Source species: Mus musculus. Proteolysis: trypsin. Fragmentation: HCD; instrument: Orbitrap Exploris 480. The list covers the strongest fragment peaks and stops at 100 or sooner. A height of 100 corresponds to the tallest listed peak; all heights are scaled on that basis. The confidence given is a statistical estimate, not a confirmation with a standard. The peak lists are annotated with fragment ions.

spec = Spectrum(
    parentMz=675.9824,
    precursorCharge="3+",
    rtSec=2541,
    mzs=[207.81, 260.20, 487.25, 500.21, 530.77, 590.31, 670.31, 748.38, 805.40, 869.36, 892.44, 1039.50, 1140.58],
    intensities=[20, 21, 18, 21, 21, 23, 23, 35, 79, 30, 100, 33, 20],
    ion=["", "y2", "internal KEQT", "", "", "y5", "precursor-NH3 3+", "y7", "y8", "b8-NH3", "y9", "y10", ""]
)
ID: QGDEAKEQTFSGGTSQDIK, 90%
Modifications: none; Chemical formula: C83H132N24O35; Precursor mass error: -1.6 ppm; Share of listed intensity explained: 81%; Organism: Mus musculus; Observed mass: 2024.925 Da; Cleavage: one end was not made by the enzyme